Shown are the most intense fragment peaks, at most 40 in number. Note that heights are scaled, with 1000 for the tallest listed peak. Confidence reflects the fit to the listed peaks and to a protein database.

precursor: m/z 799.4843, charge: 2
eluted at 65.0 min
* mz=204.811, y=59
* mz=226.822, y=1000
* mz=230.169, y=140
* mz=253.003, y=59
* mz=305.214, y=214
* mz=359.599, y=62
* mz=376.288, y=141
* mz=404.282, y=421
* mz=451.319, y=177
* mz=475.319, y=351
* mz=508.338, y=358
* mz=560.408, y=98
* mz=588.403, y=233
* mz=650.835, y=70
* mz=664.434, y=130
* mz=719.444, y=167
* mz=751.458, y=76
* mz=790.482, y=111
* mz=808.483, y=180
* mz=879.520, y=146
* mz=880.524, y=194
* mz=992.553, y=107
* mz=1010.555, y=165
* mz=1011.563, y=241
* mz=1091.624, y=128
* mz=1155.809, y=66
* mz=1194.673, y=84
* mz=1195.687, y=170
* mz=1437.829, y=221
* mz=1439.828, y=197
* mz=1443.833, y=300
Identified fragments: 451.319 -> y1 +K[+304.2071]; 508.338 -> y2 +G; 664.434 -> y4 +GV; 751.458 -> y5 +S; 808.483 -> y6 +G; 879.520 -> y7 +A; 1010.555 -> y8 +M; 1194.673 -> y10 +AI; 404.282 -> b1 +[+304.2071]-V; 475.319 -> b2 +A; 588.403 -> b3 +I; 719.444 -> b4 +M; 790.482 -> b5 +A; 992.553 -> y8-H2O; 376.288 -> a1; 560.408 -> a3; 305.214 -> tag ion
Candidates: {"[+304.2071]-VAIMAGSGVGK[+304.2071]": "very strong, 99%"}
Explained intensity: 52%; Backbone bonds with an ion: 9 of 10; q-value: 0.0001; Order not shown by the fragments: G8-V9

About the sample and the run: Organism: Bdellovibrio bacteriovorus HD100. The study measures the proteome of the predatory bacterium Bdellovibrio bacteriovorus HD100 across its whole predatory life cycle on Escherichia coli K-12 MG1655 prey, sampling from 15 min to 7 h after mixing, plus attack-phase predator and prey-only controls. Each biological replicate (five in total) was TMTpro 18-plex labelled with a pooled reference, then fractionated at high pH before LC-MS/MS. Sample conditions: strain: HD100 and K-12 MG1655; material: cell pellet; genotype: wild type; medium: Ca/HEPES buffer. Proteins were cut into peptides with trypsin. The instrument in this experiment was Orbitrap Fusion Lumos.